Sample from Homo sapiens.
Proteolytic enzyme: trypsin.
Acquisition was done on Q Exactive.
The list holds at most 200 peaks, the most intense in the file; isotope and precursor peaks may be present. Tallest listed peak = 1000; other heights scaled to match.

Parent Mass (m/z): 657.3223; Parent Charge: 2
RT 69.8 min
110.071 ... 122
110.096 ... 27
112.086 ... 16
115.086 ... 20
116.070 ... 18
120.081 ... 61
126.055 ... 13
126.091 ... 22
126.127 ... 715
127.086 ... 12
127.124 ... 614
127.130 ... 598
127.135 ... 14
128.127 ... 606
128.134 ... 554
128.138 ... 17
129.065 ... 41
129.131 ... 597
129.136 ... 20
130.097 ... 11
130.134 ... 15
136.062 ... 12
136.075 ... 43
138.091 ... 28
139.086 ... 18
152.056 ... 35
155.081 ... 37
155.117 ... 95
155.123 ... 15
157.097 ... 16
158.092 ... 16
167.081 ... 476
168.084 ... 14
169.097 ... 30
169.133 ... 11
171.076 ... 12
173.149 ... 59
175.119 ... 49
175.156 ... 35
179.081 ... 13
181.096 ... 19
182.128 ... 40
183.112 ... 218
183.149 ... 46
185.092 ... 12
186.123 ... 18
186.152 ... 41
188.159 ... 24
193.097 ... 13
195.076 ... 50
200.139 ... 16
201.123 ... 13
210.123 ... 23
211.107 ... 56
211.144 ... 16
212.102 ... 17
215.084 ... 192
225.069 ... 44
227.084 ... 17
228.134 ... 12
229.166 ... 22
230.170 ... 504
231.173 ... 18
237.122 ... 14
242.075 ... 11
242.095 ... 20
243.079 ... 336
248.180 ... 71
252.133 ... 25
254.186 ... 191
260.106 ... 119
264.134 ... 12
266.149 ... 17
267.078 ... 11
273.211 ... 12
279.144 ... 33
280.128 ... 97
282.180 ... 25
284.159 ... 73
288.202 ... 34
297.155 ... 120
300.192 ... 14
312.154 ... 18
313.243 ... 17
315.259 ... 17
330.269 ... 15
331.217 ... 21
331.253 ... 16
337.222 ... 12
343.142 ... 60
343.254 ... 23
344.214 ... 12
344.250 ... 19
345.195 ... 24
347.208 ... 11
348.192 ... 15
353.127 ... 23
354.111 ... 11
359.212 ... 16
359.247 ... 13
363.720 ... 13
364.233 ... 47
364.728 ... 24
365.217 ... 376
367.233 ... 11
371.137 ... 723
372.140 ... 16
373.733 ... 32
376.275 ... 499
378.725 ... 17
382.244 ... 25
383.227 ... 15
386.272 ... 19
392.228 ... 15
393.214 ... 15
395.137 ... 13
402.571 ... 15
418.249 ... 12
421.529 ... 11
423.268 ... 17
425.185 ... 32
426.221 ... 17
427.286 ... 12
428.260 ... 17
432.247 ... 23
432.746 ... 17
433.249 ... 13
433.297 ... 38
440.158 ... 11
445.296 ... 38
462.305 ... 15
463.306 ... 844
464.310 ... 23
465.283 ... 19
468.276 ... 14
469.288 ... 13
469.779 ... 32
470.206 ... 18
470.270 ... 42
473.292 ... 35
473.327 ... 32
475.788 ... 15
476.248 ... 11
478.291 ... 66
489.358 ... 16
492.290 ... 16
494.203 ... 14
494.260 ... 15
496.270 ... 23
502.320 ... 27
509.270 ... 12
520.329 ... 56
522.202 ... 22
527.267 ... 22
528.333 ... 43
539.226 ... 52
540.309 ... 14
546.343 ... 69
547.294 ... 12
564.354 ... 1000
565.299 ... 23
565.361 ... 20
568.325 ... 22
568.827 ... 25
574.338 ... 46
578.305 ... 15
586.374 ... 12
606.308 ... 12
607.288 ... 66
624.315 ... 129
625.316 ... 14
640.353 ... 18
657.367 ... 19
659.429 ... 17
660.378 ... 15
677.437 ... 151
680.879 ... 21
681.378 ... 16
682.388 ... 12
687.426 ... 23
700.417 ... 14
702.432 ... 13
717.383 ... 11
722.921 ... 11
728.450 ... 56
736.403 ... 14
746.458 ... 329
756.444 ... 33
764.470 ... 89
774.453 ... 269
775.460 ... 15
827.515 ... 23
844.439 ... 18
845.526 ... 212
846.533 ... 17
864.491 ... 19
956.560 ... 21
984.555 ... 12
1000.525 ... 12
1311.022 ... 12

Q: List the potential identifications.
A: [+42.0106]-T[+79.9663]MNVLEAGK[+229.1629] - 0.95

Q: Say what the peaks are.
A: 371.137 -> b3-98; 126.127 -> reporter; 127.124 -> reporter; 128.127 -> reporter; 127.130 -> reporter; 129.131 -> reporter; 128.134 -> reporter; 230.170 -> tag ion; 376.275 -> y1; 365.217 -> y5-17^2+; 746.458 -> y5; 845.526 -> y6; 728.450 -> y5-18; 433.297 -> y2; 373.733 -> y5^2+; 364.728 -> y5-18^2+; 827.515 -> y6-18; 129.136 -> reporter; 231.173 -> tag ion iso1; 470.206 -> b4-98; 846.533 -> y6 iso1; 128.138 -> reporter; 423.268 -> y6^2+; 372.140 -> b3-98 iso1; 130.134 -> reporter; 127.135 -> reporter; 359.247 -> y1-17

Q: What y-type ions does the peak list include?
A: y1, y2, y5 and y6.

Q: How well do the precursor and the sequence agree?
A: The m/z should be 657.3223 in theory, so the error is 0.0 ppm.

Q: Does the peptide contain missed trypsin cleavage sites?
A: No missed cleavages.

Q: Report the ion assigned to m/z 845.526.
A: The peak at m/z 845.526 is assigned to y6, which represents the last 6 residues (VLEAGK), charge 1+.